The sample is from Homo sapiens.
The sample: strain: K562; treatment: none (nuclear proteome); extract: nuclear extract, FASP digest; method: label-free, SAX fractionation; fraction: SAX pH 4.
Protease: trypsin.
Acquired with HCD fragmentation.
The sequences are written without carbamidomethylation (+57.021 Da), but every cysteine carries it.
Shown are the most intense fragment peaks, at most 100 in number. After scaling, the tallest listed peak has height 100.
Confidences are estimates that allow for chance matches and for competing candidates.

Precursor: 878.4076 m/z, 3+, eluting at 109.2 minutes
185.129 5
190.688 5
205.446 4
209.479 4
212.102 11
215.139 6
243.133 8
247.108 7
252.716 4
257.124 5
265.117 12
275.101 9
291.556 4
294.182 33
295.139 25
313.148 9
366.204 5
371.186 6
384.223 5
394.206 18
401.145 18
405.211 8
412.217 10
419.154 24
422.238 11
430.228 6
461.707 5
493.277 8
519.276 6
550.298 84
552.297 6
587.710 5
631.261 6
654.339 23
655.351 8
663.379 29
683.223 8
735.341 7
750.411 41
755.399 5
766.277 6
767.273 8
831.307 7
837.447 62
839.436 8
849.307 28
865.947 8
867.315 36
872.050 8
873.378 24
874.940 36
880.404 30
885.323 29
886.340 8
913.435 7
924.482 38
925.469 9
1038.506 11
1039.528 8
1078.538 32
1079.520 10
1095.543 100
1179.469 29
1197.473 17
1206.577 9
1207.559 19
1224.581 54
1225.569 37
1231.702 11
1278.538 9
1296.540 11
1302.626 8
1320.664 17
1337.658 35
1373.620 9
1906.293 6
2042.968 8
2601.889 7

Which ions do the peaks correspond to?
294.182 y2; 422.238 y3; 493.277 y4; 550.298 y5; 663.379 y6; 750.411 y7; 837.447 y8; 924.482 y9; 1038.506 y10; 1095.543 y11; 1224.581 y12; 1337.658 y13; 874.940 y18++; 925.469 y19++; 683.223 b6; 885.323 b8; 1197.473 b12; 1296.540 b13; 405.211 y3-NH3; 1206.577 y12-H2O; 1207.559 y12-NH3; 865.947 y18-H2O++; 275.101 b2-H2O; 419.154 b4-H2O; 766.277 b7-H2O; 867.315 b8-H2O; 1179.469 b12-H2O; 1278.538 b13-H2O; 265.117 a2; 212.102 PGG internal; 215.139 LE-CO internal; 243.133 LE internal; 257.124 GAQ internal; 313.148 TPGG internal; 412.217 PGGTV internal

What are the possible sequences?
{"EYGSMDTTPGGTVLEGNSSSIGAQFK": "99%"}